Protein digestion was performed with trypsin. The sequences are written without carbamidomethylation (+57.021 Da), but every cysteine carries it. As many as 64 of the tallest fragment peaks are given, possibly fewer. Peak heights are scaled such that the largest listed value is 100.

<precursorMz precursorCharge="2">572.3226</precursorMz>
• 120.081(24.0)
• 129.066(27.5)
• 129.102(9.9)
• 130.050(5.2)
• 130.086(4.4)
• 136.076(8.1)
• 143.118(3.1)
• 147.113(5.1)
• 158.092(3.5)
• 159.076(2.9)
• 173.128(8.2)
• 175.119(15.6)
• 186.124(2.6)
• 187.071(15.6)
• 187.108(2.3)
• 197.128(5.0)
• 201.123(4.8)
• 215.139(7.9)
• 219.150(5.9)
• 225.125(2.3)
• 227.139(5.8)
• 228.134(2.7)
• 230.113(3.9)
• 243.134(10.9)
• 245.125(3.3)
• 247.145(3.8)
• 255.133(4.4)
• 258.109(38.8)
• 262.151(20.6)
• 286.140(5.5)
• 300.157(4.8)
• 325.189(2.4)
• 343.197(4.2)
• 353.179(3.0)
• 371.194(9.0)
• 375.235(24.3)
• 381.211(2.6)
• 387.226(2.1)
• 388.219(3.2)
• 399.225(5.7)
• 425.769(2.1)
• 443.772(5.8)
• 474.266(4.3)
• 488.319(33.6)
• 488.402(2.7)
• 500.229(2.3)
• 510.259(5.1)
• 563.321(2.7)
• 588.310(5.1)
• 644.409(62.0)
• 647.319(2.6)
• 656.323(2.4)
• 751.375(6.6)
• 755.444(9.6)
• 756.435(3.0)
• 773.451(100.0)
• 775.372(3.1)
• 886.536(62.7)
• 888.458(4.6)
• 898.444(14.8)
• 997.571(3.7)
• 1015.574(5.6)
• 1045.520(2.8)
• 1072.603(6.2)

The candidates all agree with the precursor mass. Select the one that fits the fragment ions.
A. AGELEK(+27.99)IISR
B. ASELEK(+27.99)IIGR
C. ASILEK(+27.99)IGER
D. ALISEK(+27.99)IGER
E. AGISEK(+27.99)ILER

A = AGELEK(+27.99)IISR. The matched b and y ions number 16 for A, 3 for B, 4 for C, 3 for D and 4 for E.

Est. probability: 0.90
Assigned peaks:
773.451: y6
886.536: y7
644.409: y5
258.109: b3
488.319: y4
129.066: b2
375.235: y3
262.151: y2
187.071: GE internal
175.119: y1
243.134: EL internal
755.444: y6-H2O
371.194: b4
173.128: IS-CO internal
215.139: EL-CO internal
1072.603: y9
443.772: y7²⁺
399.225: LEK(+27.99) internal
1015.574: y8
286.140: EK(+27.99) internal
300.157: GEL internal
201.123: IS internal
343.197: a4
230.113: a3
997.571: y8-H2O
158.092: y1-NH3
245.125: y2-NH3
353.179: b4-H2O
756.435: y6-NH3
159.076: GE-CO internal
563.321: precursor-H2O²⁺
381.211: LEK(+27.99)-H2O internal
656.323: b6
225.125: EL-H2O internal
500.229: b5
387.226: y6²⁺